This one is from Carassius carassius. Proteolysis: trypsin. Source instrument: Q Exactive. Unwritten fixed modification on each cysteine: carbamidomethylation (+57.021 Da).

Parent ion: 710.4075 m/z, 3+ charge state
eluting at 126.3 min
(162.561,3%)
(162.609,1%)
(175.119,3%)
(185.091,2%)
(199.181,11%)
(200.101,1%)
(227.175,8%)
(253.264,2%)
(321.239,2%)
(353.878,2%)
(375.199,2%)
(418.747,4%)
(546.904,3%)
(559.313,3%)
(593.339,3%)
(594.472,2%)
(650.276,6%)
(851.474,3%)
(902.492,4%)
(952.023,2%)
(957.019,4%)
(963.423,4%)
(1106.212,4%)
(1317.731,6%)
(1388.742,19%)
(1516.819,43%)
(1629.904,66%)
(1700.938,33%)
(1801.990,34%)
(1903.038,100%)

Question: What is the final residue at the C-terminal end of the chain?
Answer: The residue is arginine (R).

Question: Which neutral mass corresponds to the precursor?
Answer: By the relation M = (m/z − 1.00728) × 3, M is 2128.201 Da.

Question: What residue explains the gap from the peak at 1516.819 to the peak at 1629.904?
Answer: Gap of 113.085 observed, consistent with residue mass 113.084 for leucine or isoleucine (L/I).

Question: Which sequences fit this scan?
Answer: LLTTAIQALSAARPEFIASR (confidence 99%)

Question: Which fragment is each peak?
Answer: y18 = 1903.038 | y15 = 1629.904 | y14 = 1516.819 | y17 = 1801.990 | y16 = 1700.938 | a2 = 199.181 | b2 = 227.175 | y12 = 1317.731 | y1 = 175.119 | y5 = 593.339 | y10(2+) = 559.313 | y18(2+) = 952.023 | internal-QA = 200.101